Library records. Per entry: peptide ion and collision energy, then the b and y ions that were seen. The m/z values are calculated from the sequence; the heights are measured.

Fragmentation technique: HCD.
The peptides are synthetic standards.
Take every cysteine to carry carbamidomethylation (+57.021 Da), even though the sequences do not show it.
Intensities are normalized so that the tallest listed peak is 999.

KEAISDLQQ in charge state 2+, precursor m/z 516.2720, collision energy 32
    147.08		999 <y1>
    644.33		979 <b6>
    757.41		400 <b7>
    442.27		260 <b4>
    885.47		250 <b8>
    258.14		110 <b2>
    275.14		110 <y2>
    329.18		110 <b3>
    529.30		50 <b5>

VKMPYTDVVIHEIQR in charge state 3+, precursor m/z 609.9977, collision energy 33
    735.39		999 <y12++>
    682.36		579 <y5>
    795.45		509 <y6>
    894.52		480 <y7>
    228.17		420 <b2>
    359.21		410 <b3>
    800.91		360 <y13++>
    1209.66		310 <y10>
    605.33		230 <y10++>
    686.86		230 <y11++>
    545.30		220 <y4>
    1108.61		200 <y9>
    993.58		180 <y8>
    175.12		170 <y1>
    416.26		130 <y3>
    1372.72		130 <y11>
    341.69		120 <y5++>
    303.18		70 <y2>
    497.30		70 <y8++>
    398.23		60 <y6++>
    934.47		50 <b8>
    835.40		40 <b7>
    554.81		30 <y9++>
    864.96		30 <y14++>
    1469.77		30 <y12>
    418.20		20 <b7++>

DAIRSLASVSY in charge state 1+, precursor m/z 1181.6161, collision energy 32
    1066.59		999 <y10>
    456.26		220 <b4>
    526.25		150 <y5>
    1000.54		150 <b10>
    639.33		100 <y6>
    913.51		90 <b9>
    543.29		80 <b5>
    300.16		60 <b3>
    656.37		60 <b6>
    727.41		50 <b7>
    814.44		50 <b8>
    882.47		40 <y8>
    995.55		30 <y9>
    187.07		20 <b2>
    269.11		20 <y2>

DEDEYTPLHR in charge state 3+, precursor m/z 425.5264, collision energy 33
    522.31		999 <y4>
    245.08		450 <b2>
    425.26		360 <y3>
    312.18		330 <y2>
    175.12		310 <y1>
    261.66		310 <y4++>
    623.36		240 <y5>
    786.43		160 <y6>
    360.10		70 <b3>
    489.15		40 <b4>
    213.13		10 <y3++>
    393.72		10 <y6++>
    515.75		10 <y8++>

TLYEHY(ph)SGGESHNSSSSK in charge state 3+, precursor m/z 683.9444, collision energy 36
    215.14		999 <b2>
    609.28		919 <y6>
    772.29		889 <y14++>
    373.68		529 <y7++>
    147.11		490 <y1>
    234.14		490 <y2>
    918.35		470 <y16++>
    495.24		450 <y5>
    417.19		430 <y8++>
    1163.49		400 <y12>
    321.18		340 <y3>
    746.34		340 <y7>
    833.37		340 <y8>
    408.21		290 <y4>
    644.30		210 <b5>
    778.30		200 <b13++>
    887.33		200 <b6>
    703.76		190 <y13++>
    1217.45		190 <b10>
    582.25		180 <y12++>
    378.20		170 <b3>
    1076.46		170 <y11>
    1406.52		170 <y13>
    1304.48		160 <b11>
    836.82		150 <y15++>
    538.73		130 <y11++>
    1088.41		120 <b9>
    721.27		70 <b12++>
    821.81		70 <b14++>
    974.37		70 <b7>
    1019.44		70 <y10>
    507.24		40 <b4>
    510.22		40 <y10++>

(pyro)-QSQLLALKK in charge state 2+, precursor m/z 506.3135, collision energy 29
    327.13		999 <b3>
    459.33		989 <y4>
    572.41		839 <y5>
    440.21		719 <b4>
    685.50		400 <y6>
    553.30		320 <b5>
    624.34		290 <b6>
    275.21		270 <y2>
    388.29		260 <y3>
    147.11		250 <y1>
    407.28		70 <y7++>
    199.07		40 <b2>
    450.80		40 <y8++>
    737.42		30 <b7>
    343.25		20 <y6++>
    813.56		20 <y7>

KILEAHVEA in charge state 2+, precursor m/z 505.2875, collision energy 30
    346.71		999 <b6++>
    768.39		929 <y7>
    460.76		877 <b8++>
    692.41		701 <b6>
    396.24		368 <b7++>
    881.47		368 <y8>
    791.48		298 <b7>
    455.22		245 <y4>
    526.26		228 <y5>
    655.30		193 <y6>
    242.19		175 <b2>
    219.10		140 <y2>
    555.35		140 <b5>
    318.17		123 <y3>
    355.27		70 <b3>
    484.31		53 <b4>

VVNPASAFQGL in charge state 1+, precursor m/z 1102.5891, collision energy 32
    790.41		999 <y8>
    313.19		979 <b3>
    639.35		579 <b7>
    464.25		450 <y4>
    199.14		380 <b2>
    622.32		370 <y6>
    481.28		320 <b5>
    317.18		290 <y3>
    410.24		250 <b4>
    786.41		250 <b8>
    568.31		240 <b6>
    132.10		70 <y1>
    535.29		70 <y5>
    914.47		70 <b9>
    971.49		70 <b10>
    904.45		50 <y9>
    189.12		20 <y2>

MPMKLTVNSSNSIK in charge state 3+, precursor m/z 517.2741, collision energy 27
    709.89		999 <y13++>
    749.38		260 <y7>
    661.36		190 <y12++>
    635.34		160 <y6>
    595.84		130 <y11++>
    949.49		110 <y9>
    1062.58		100 <y10>
    548.30		90 <y5>
    147.11		80 <y1>
    702.37		60 <b6>
    229.10		50 <b2>
    848.45		50 <y8>
    260.20		20 <y2>
    401.22		20 <b7++>
    461.27		20 <y4>
    801.44		20 <b7>
    1190.67		20 <y11>

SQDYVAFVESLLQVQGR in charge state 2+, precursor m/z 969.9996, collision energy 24
    1029.57		999 <y9>
    1346.74		852 <y12>
    1128.64		793 <y10>
    1275.71		646 <y11>
    700.41		617 <y6>
    587.33		588 <y5>
    900.53		500 <y8>
    360.20		441 <y3>
    593.26		441 <b5>
    459.27		382 <y4>
    232.14		353 <y2>
    910.43		353 <b8>
    811.36		323 <b7>
    494.19		294 <b4>
    331.12		264 <b3>
    664.29		235 <b6>
    813.49		235 <y7>
    1445.81		235 <y13>
    175.12		176 <y1>
    216.10		88 <b2>
    1039.47		88 <b9>
    1239.59		88 <b11>
    1608.87		59 <y14>

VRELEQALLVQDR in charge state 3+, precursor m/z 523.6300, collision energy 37
    630.36		999 <y5>
    517.27		879 <y4>
    826.44		669 <b7>
    627.35		420 <b5>
    755.40		420 <b6>
    418.20		370 <y3>
    175.12		320 <y1>
    743.44		320 <y6>
    939.53		250 <b8>
    814.48		150 <y7>
    498.30		120 <b4>
    378.21		100 <b6++>
    290.15		70 <y2>
    314.18		60 <b5++>
    385.22		60 <b3>
    413.72		60 <b7++>
    256.18		30 <b2>
    1052.61		30 <b9>
    259.14		20 <y4++>